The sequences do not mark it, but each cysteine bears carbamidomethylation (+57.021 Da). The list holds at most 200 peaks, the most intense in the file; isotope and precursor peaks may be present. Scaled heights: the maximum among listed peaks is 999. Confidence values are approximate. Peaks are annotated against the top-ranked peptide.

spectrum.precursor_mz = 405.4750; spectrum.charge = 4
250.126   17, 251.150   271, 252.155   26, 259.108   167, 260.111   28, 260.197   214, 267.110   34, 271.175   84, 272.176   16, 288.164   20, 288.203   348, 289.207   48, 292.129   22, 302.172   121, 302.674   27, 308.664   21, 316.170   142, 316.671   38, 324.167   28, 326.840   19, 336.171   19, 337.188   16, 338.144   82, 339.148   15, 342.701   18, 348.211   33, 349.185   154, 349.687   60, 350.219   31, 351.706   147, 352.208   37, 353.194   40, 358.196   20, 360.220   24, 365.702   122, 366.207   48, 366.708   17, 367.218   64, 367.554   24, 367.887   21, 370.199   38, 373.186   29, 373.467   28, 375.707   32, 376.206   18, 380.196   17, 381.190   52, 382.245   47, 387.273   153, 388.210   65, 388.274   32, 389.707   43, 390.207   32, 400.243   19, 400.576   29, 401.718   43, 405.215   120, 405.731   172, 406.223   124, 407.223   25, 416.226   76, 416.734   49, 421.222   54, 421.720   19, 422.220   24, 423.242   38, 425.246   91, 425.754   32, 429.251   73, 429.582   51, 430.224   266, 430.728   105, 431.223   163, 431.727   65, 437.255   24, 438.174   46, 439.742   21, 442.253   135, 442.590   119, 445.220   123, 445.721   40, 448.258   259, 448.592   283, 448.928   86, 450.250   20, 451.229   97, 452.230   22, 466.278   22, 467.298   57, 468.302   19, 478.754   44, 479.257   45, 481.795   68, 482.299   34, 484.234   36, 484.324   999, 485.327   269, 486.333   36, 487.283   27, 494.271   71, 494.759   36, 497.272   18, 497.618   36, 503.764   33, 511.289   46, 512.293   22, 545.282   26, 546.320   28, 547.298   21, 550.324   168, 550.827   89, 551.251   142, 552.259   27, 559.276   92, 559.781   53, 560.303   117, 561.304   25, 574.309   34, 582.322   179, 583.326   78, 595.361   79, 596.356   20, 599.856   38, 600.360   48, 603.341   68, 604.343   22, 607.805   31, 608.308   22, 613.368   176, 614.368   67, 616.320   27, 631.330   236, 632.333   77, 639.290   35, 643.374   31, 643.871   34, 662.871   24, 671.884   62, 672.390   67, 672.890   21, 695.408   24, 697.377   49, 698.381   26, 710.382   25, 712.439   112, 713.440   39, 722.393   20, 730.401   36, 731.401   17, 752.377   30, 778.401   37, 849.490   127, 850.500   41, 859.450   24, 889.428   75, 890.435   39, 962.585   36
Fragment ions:
251.15: internal HL
252.16: internal HL+i
259.11: b2-H2O
260.11: b2-H2O+i
271.18: y2-NH3
272.18: y2-NH3+i
288.20: y2
289.21: y2+i
292.13: internal FGS
324.17: internal SVH
336.17: b9^3
348.21: y6-NH3^2
350.22: internal VHL
367.22: y9^3
367.55: y9^3+i
367.89: y9^3+2i
381.19: internal GSVH
387.27: y3
388.21: internal HLH
388.27: y3+i
400.24: y10^3
416.73: y7-NH3^2
425.25: y7^2
429.25: y11^3
429.58: y11^3+i
445.22: b8-H2O^2
445.72: b8-H2O^2+i
448.26: y12^3
448.59: y12^3+i
448.93: y12^3+2i
467.30: y4-NH3
468.30: y4-NH3+i
481.80: y8^2
482.30: y8^2+i
484.32: y4
485.33: y4+i
486.33: y4+2i
494.76: b9-H2O^2
503.76: b9^2
550.32: y9^2
550.83: y9^2+i
559.28: b10-H2O^2
559.78: b10-H2O^2+i
595.36: y5-H2O
599.86: y10^2
600.36: y10^2+i
607.81: b11-H2O^2
608.31: b11-H2O^2+i
613.37: y5
614.37: y5+i
639.29: b6-H2O
643.37: y11^2
643.87: y11^2+i
662.87: y12-H2O^2
671.88: y12^2
672.39: y12^2+i
672.89: y12^2+2i
695.41: y6-NH3
712.44: y6
713.44: y6+i
752.38: b7-H2O
849.49: y7
850.50: y7+i
889.43: b8-H2O
890.44: b8-H2O+i
962.59: y8
Possible identities:
1. EFGSVHLHVEPVIR: 90%
PTMs: none | Elemental formula: C74H115N21O20 | Calculated monoisotopic mass: 1617.8627 Da | Precursor mass error: +5.0 ppm | Share of listed intensity explained: 52% | Bond coverage: 11 of 13 | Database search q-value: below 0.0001 | Species: Myxococcus xanthus | Neutral mass: 1617.871 Da | Stretches of unproven order: E1-F2, I13-R14

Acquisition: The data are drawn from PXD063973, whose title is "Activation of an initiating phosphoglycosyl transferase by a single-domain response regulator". Sample source (organism): Myxococcus xanthus DK 1622. Sample details: strain: DK1622 background; material: cells. The peptides result from digestion with trypsin. How were the spectra acquired? On Orbitrap Exploris 480, using HCD.